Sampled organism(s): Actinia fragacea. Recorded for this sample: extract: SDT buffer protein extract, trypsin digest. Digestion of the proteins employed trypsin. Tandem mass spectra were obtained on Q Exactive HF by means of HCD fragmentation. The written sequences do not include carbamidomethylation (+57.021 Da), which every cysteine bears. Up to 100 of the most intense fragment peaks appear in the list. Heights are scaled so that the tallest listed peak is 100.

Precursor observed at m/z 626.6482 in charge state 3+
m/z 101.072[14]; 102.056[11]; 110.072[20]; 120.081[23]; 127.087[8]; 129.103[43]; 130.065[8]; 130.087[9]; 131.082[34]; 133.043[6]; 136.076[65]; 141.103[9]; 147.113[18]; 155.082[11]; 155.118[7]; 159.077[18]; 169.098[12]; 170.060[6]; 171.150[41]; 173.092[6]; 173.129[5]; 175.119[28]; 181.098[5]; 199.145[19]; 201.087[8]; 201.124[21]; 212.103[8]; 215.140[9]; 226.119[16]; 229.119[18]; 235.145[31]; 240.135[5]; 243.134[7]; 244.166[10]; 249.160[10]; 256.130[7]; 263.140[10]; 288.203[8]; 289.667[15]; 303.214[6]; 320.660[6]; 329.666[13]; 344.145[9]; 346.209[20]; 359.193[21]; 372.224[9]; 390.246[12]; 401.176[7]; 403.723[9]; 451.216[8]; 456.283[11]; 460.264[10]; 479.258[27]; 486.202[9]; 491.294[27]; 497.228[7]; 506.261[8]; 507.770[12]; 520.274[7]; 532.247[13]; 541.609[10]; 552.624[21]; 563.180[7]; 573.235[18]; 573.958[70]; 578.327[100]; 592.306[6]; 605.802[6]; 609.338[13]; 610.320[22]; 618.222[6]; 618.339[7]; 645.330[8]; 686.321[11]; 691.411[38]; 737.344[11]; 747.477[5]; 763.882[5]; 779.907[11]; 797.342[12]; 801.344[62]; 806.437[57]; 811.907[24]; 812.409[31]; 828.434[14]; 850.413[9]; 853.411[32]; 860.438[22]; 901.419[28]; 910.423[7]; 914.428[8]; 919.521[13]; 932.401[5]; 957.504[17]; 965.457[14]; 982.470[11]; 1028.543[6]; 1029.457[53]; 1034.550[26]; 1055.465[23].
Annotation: 175.119: y1, 303.214: y2, 390.246: y3, 491.294: y4, 578.327: y5, 289.667: y5^2, 691.411: y6, 346.209: y6^2, 806.437: y7, 403.723: y7^2, 919.521: y8, 460.264: y8^2, 1034.550: y9, 811.907: y15^2, 541.609: y15^3, 860.438: y16^2, 573.958: y16^3, 159.077: b2, 256.130: b3, 779.907: y15-64^2, 828.434: y16-64^2, 131.082: a2, 344.145: int DID, 486.202: int PPSGM(ox), 573.235: int PPSGM(ox)S, 812.409: y15^2 iso1
Putative IDs: {"SAPPSGM(ox)SIDIDISTSKR": 0.85, "SAPP(ox)SGMSIDIDISTSKR": 0.15}
Elemental formula: C77H132N22O30S
Calculated mass: 1876.9200 Da
Explained intensity: 37%
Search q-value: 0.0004
Neutral mass: 1876.923 Da